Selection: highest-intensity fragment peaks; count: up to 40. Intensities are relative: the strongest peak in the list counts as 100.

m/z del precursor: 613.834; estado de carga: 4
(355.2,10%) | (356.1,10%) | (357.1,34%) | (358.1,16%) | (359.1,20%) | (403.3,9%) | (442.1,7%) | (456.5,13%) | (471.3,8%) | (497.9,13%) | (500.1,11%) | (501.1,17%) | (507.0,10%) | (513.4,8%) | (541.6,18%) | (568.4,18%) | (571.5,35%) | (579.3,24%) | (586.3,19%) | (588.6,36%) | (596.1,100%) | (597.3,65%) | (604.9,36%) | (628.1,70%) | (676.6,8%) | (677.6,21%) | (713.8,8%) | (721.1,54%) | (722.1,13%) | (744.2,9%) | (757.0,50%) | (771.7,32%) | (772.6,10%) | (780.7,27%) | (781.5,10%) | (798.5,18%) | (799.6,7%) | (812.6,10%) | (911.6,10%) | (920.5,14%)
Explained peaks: {"628.1": "y10^2+", "721.1": "y12^2+", "757.0": "b14^2+ or y19^3+", "588.6": "b16^3+", "571.5": "y9^2+", "771.7": "y13^2+", "780.7": "y20^3+", "677.6": "y11^2+", "798.5": "b7", "456.5": "b8^2+", "507.0": "b9^2+", "911.6": "b8", "513.4": "a5", "676.6": "y17^3+", "799.6": "b7 13C"}
Proposed sequence: IALQDKEITSVLSNLHE(cam)SNKR
Match probability: 30%
Next best: IALQDKEITSVLSNLH(cam)ESNKR, probability 25%; IALQDKEITSVLSNLHESNK(cam)R, probability 15%; anything else, probability 30%

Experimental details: This sample is of Saccharomyces cerevisiae origin. Conditions of this sample: material: Snf2-GFP affinity purification; extract: GFP nanobody pull-down, in-gel trypsin digest. Enzyme used for proteolysis: trypsin. The mass spectrometer used for acquisition was Orbitrap Fusion. Low-resolution MS/MS; allow 0.5 m/z on fragment masses.